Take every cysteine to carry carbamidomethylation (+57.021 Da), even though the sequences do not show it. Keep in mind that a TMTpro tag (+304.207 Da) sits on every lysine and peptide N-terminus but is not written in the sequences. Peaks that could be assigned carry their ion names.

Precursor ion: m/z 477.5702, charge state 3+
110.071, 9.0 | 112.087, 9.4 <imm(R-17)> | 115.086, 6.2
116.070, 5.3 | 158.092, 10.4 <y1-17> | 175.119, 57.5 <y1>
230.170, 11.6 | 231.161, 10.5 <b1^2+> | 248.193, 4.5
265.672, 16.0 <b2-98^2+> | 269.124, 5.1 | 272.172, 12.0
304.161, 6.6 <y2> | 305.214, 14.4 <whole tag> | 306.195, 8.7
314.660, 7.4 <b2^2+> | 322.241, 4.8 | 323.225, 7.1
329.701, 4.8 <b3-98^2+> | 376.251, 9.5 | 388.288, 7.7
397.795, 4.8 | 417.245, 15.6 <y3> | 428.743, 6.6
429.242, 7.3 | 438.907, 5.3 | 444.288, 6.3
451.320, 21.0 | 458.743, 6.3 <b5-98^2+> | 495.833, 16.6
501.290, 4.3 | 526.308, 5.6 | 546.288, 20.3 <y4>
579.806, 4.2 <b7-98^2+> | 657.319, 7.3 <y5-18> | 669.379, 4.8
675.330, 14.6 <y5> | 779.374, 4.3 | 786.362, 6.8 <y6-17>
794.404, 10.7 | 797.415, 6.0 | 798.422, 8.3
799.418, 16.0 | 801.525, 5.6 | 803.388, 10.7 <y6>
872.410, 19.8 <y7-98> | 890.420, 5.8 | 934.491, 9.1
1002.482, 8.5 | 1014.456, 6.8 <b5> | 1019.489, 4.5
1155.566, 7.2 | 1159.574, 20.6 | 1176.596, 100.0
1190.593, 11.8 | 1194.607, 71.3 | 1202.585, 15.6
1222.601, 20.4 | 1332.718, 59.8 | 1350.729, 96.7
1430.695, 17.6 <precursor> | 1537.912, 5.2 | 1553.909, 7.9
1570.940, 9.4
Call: RS(ph)QEELER
Certainty: confident
Formula: C49[13C]7H97N16[15N]2O23P; Monoisotopic mass: 1429.6887 Da; Matched intensity: 28%; Neutral mass: 1429.689 Da; Stretches of unproven order: none

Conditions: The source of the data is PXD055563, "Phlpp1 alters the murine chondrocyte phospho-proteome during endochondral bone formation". Sample: Mus musculus. Sample details: material: chondrocytes; extract: phosphopeptide enriched (Fe-NTA); fraction: 11. The digestion used trypsin. Acquired on Orbitrap Fusion Lumos.